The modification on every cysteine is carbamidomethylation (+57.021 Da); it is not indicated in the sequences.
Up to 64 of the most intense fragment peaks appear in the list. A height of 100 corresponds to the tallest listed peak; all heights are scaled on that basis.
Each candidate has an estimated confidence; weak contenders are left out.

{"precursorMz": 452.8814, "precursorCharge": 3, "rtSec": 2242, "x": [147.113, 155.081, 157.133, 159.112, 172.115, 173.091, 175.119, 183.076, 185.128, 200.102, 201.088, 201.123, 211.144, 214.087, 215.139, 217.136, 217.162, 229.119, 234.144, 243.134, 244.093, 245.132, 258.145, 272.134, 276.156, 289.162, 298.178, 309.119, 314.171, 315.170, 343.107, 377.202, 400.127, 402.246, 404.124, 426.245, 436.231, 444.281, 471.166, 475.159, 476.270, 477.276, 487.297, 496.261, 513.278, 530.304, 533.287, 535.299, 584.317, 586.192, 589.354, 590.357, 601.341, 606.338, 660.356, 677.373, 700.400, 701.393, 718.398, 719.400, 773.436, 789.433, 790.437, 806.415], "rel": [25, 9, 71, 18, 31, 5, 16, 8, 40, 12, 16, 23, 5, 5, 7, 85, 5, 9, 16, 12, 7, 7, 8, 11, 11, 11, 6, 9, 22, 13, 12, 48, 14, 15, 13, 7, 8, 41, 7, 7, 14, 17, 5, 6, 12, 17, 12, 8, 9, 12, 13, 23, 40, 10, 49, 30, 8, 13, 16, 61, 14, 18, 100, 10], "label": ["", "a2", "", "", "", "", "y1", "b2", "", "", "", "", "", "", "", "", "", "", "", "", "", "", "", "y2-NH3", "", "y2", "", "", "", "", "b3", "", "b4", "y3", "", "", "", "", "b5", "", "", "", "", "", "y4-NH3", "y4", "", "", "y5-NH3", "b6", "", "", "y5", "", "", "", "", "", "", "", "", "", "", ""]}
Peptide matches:
- (-18.01)-EACGADAVAQINR	tentative

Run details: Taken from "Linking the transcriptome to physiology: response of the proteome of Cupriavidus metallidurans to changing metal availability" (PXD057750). Species sampled: Cupriavidus metallidurans CH34. Sample conditions: medium: Tris-buffered mineral salt medium with sodium gluconate. Enzymatic digestion was performed using trypsin. Fragment spectra were generated by HCD and measured on Orbitrap Exploris 480.